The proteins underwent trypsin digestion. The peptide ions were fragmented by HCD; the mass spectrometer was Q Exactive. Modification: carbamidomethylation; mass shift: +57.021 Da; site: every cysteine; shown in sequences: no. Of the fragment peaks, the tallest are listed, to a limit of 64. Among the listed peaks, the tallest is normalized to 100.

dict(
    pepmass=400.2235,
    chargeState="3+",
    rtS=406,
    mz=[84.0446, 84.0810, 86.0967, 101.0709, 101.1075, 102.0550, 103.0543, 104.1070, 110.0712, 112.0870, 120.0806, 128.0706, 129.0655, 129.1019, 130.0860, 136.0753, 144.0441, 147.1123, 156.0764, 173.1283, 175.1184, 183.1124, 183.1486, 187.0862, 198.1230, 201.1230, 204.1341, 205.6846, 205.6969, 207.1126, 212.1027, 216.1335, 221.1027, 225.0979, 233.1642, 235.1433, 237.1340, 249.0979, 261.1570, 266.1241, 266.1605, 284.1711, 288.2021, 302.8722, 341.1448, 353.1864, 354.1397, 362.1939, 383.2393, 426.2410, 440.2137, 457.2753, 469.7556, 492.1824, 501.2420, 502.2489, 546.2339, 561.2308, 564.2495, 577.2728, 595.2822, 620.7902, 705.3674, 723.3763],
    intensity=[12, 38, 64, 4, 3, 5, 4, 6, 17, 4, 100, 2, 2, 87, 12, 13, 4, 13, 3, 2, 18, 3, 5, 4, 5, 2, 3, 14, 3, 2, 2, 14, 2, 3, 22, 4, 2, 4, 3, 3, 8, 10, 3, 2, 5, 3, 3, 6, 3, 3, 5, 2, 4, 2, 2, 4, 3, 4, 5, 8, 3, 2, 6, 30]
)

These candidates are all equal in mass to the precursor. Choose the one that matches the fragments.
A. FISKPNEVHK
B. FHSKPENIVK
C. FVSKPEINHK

A; FISKPNEVHK. For the b and y ions, the match counts are 8 for A, 1 for B and 2 for C.

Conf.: high, 99%
Fragment assignments:
y1 147.1123
y2 284.1711
y3 383.2393
y6 723.3763
y6++ 362.1939
y7++ 426.2410
y8++ 469.7556
b2 261.1570
y1-H2O 129.1019
y1-NH3 130.0860
y2-H2O 266.1605
y6-H2O 705.3674
y6-H2O++ 353.1864
a2 233.1642
internal-IS-CO 173.1283
internal-IS-H2O 183.1124
internal-SK-H2O 198.1230
internal-IS 201.1230
internal-PN 212.1027
internal-SK 216.1335
internal-VH 237.1340
internal-PNE 341.1448
internal-PNEV 440.2137
internal-PNEVH 577.2728
Imm-E-H2O 84.0446
Imm-K-NH3 84.0810
Imm-L/I 86.0967
Imm-K 101.1075
Imm-E 102.0550
Imm-H 110.0712
Imm-F 120.0806